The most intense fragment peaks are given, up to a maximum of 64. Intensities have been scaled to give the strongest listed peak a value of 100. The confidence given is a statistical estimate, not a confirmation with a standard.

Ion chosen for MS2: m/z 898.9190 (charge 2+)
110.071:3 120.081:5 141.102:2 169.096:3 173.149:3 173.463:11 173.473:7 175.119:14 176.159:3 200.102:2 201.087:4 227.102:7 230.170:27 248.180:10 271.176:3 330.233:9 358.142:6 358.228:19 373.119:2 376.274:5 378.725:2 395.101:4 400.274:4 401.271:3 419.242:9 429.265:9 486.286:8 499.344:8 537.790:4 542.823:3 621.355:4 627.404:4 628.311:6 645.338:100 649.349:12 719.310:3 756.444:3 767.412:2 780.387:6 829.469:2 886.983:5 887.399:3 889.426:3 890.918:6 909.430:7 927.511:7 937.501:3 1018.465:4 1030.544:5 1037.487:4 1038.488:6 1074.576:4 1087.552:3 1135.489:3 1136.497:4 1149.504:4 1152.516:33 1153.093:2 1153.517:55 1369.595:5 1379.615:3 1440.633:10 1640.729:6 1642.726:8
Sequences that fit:
1) (+229.16)-QAGYMEQDPEMIR [90%]
Elemental formula: C73[13C]4H122N19[15N]O25S2 | Share of listed intensity explained: 54% | Backbone bonds with an ion: 10 of 12 | Residues whose order the peaks leave open: P9-E10, M11-I12
Ions assigned:
175.119: y1
419.242: y3
645.338: y5
358.228: b1
429.265: b2
486.286: b3
649.349: b4
780.387: b5
909.430: b6
1037.487: b7
1152.516: b8
271.176: y2-NH3
628.311: y5-NH3
1135.489: b8-NH3
330.233: a1
401.271: a2
621.355: a4
227.102: internal PE
358.142: internal PEM
230.170: tag ion

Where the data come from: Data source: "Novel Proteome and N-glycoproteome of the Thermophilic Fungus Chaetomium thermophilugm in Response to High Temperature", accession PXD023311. Sample species: Thermochaetoides thermophila. Recorded for this sample: strain: CGMCC 3.17990; material: mycelium; medium: CCM medium; time: 3 days growth; temperature: 30, 50 and 55 °C mixed in one TMT set; fraction: 3. Proteins were digested with trypsin. Note that the data were acquired on Q Exactive Plus with HCD fragmentation.